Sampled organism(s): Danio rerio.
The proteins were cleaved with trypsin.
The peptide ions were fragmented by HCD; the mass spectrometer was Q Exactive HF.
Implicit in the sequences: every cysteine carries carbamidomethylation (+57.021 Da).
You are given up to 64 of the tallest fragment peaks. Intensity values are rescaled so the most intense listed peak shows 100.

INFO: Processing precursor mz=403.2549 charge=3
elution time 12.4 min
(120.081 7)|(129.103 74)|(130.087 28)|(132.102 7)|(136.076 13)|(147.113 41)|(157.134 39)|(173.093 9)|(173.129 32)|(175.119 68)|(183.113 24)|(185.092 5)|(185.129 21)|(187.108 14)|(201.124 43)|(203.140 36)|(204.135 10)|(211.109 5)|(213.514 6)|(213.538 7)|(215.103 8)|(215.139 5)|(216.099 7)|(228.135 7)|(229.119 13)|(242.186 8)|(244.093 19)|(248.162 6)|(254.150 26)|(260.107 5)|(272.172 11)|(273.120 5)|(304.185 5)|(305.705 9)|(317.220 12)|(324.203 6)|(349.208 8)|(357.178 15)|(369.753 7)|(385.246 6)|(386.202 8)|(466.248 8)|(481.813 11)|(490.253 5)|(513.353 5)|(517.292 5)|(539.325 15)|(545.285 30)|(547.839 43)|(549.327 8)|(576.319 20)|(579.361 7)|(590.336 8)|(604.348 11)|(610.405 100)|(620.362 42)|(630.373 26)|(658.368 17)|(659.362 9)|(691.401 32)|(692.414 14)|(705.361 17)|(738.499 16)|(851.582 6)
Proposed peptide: INELKPLKPR - low, 60%; INELKPIKPR - very low, 35%
The I/L forms fit the peaks equally well.
What each peak is (first sequence): 175.119 y1 | 211.109 b2-17 | 228.135 b2 | 272.172 y2 | 305.705 y5(2+) | 357.178 b3 | 369.753 y6(2+) | 481.813 y8-18(2+) | 513.353 y4 | 539.325 y9-17(2+) | 547.839 y9(2+) | 610.405 y5 | 738.499 y6 | 851.582 y7